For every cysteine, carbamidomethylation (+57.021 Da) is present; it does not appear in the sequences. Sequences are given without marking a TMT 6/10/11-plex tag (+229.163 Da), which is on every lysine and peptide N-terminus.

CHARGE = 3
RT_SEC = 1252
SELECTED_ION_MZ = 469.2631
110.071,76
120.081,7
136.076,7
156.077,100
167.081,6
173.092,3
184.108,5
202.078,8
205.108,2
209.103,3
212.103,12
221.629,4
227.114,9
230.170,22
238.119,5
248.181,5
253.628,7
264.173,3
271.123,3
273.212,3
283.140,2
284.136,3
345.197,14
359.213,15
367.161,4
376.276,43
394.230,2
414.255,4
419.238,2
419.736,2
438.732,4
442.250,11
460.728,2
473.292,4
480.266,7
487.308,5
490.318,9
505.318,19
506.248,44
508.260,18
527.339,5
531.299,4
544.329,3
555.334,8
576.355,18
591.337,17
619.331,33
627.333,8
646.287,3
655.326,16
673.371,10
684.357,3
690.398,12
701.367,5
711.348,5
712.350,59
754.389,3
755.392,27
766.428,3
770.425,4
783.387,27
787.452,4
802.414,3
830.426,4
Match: EM(+15.99)LPNAEK
Chance of being right: 99%
Molecular formula: C55[13C]8H106N12[15N]2O19S; Calculated mass: 1404.7688 Da; Backbone bonds with an ion: 7 of 7; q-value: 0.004; Observed mass: 1404.767 Da; Order not shown by the fragments: none
Interpreted peaks: y1 at 376.276 | y2 at 505.318 | y3 at 576.355 | y4 at 690.398 | y5 at 787.452 | y5++ at 394.230 | b1 at 359.213 | b2 at 506.248 | b3 at 619.331 | b5 at 830.426 | y2-H2O at 487.308 | y4-NH3 at 673.371 | y5-NH3 at 770.425 | b2-CH4SO at 442.250 | b3-CH4SO at 555.334 | b5-CH4SO at 766.428 | a3 at 591.337 | PNA internal at 283.140 | tag ion at 230.170

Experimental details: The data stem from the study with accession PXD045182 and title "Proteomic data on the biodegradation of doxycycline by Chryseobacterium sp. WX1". Species sampled: Chryseobacterium sp. P567. Sample details: strain: WX1; material: cells; time: 24 h; medium: doxycycline degradation medium. Protease: trypsin. The mass spectrometer used was Orbitrap Exploris 480, with HCD as the fragmentation method.